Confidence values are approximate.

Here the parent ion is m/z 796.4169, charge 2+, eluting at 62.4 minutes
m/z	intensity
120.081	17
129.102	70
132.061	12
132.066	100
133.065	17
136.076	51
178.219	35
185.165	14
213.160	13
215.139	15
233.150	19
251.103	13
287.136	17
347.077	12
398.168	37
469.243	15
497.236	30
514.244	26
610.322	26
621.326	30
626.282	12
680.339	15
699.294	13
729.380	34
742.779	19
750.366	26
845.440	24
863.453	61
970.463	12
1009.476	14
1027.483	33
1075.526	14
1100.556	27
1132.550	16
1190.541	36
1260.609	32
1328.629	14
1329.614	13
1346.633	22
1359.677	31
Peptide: LEKSYELPDGQVIT
Estimated confidence: almost certain
Other candidates: none
Formula: C71H114N16O25 | Monoisotopic mass: 1590.8141 Da | Error: +3.2 ppm | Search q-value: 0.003 | Neutral mass: 1590.819 Da
What each peak is:
mz,ion
136.08,imm. Y
215.14,a2+
233.15,y2+
398.17,internal PDGQ
497.24,internal PDGQV
610.32,internal PDGQVI
621.33,b5+
680.34,b12++
729.38,y7+
750.37,b6+
845.44,b7-H2O+
863.45,b7+
1075.53,b9+
1132.55,b10+
1260.61,b11+
1359.68,b12+

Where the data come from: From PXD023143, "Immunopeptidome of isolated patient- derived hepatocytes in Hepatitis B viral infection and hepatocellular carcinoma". Origin (species): Homo sapiens. Recorded for this sample: extract: HLA-I bound peptides (immunoprecipitation). No digest: the peptides were measured without adding a protease. MS instrument: Orbitrap Fusion Lumos | fragmentation: HCD.